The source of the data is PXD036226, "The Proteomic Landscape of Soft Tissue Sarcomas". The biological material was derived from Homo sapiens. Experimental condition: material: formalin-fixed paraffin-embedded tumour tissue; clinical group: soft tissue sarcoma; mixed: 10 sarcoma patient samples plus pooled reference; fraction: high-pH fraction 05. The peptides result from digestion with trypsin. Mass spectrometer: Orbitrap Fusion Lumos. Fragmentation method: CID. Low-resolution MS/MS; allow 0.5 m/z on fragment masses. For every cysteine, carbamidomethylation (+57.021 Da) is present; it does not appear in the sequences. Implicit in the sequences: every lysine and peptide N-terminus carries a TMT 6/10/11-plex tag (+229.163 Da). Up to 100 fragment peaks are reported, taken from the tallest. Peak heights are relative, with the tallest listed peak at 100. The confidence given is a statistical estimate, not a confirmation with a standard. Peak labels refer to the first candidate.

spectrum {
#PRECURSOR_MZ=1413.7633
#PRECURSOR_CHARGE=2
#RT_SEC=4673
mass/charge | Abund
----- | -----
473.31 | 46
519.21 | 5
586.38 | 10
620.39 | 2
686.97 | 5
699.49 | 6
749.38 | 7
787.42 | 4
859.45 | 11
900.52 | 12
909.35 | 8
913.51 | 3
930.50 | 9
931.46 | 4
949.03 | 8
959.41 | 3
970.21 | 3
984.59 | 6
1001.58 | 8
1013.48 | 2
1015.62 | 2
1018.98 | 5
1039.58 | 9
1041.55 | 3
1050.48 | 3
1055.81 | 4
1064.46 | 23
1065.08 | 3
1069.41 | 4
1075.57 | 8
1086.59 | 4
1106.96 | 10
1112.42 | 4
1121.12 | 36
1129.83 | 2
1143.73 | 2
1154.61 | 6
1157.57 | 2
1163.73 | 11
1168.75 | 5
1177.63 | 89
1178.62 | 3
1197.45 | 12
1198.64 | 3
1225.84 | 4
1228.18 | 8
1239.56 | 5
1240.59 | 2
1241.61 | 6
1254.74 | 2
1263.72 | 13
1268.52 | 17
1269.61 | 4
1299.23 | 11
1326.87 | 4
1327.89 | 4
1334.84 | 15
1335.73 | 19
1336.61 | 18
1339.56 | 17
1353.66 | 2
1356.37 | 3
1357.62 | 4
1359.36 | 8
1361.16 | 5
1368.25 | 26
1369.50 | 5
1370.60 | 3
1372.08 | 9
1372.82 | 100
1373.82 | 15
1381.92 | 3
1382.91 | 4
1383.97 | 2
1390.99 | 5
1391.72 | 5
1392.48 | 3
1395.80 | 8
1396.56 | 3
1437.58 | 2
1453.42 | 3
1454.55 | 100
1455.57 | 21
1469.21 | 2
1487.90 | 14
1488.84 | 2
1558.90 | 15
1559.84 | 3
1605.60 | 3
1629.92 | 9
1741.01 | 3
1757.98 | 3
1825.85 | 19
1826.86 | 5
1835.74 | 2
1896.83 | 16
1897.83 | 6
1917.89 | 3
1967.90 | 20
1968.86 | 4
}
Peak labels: -
Hits: none found
Precursor neutral mass: 2825.512 Da